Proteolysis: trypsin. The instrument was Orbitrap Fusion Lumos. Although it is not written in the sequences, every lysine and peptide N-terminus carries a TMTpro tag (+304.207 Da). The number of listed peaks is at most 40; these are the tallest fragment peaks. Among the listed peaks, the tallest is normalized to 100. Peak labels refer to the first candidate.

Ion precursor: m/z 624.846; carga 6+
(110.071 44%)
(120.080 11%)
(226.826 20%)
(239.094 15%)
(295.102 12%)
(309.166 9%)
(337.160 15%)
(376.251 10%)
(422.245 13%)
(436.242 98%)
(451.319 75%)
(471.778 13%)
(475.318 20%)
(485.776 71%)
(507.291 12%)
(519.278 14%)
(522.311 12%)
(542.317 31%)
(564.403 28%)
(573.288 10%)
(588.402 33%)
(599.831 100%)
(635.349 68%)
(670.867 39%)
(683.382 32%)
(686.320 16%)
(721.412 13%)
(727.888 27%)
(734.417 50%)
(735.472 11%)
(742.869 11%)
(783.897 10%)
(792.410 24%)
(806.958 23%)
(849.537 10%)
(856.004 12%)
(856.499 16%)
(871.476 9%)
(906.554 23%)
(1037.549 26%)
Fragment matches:
y1 +K	451.319
y2 +L	564.403
y5 +GDL	849.537
y6 +G	906.554
y7++ +H	522.311
y12++	806.958
y13++ +V	856.499
y17+++	683.382
b1 +A	376.251
b2 +M	507.291
b4 +VQ	734.417
b5 +H	871.476
b5++	436.242
b6++ +V	485.776
b7++ +I	542.317
b8++ +D	599.831
b9++ +A	635.349
b10++ +A	670.867
b11++ +N	727.888
b12++ +E	792.410
b12-NH3++	783.897
int. GAAH	337.160
immonium H	110.071
Suggested sequence: AMVQHVIDAANELGAAHVHLVYGHGGDLLK, 0.99
Modifications: only the fixed ones; Molecular formula: C155[13C]14H269N43[15N]4O46S; Explained intensity: 76%; Neutral mass: 3743.032 Da; Residues whose order the peaks leave open: V3-Q4, G14-H17, H19-G23, G26-L28